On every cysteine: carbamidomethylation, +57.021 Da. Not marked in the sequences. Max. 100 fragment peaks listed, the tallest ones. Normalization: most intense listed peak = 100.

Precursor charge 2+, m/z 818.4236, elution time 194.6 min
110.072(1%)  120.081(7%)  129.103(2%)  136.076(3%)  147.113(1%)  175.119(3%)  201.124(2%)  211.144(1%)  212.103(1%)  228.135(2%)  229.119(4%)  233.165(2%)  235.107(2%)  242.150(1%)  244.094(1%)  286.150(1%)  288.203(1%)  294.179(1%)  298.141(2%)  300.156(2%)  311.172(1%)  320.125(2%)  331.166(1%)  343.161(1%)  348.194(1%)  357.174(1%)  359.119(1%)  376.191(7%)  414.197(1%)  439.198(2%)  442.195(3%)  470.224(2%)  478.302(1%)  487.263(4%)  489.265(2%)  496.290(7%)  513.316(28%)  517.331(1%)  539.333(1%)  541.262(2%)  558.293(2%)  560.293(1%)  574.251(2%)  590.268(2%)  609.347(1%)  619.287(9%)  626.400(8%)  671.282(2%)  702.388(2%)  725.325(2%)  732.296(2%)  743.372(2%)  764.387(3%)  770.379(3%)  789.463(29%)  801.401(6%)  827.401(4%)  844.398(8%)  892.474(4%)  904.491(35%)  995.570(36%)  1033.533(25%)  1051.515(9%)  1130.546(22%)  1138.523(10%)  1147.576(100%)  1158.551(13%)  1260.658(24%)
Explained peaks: 120.081 -> Imm-F, 136.076 -> Imm-Y, 175.119 -> y1, 201.124 -> a2, 211.144 -> internal-LP, 228.135 -> internal-IN, 229.119 -> b2, 242.150 -> internal-IQ, 244.094 -> internal-NE, 286.150 -> y2-NH3, 348.194 -> a3, 359.119 -> internal-NED, 376.191 -> b3, 496.290 -> y4-NH3, 513.316 -> y4, 626.400 -> y5, 789.463 -> y6, 904.491 -> y7, 1033.533 -> y8, 1130.546 -> y9-NH3, 1147.576 -> y9, 1260.658 -> y10
Hits:
#1 IDFINEDYLPIQR [99%]
Share of listed intensity explained: 66%
Cleavages seen: 9 of 12
Observed mass: 1634.833 Da
Stretches of unproven order: I1-D2, P10-Q12

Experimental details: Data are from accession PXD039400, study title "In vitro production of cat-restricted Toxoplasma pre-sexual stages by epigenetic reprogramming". Species listed for the study: Homo sapiens and Toxoplasma gondii RH. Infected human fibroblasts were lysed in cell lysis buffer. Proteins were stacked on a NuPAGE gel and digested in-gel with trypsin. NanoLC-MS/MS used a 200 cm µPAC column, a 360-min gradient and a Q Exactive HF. Conditions of this sample: strain: RH AP2XII-1 mAID / AP2XI-2 mAID; material: infected human foreskin fibroblast cells; genotype: AP2XII-1 and AP2XI-2 conditional double knockdown (auxin-inducible degron); treatment: indole-3-acetic acid (AP2 depletion); time: 48 h; medium: DMEM with 10% fetal bovine serum. Digest: trypsin. The measurements were made on Q Exactive HF.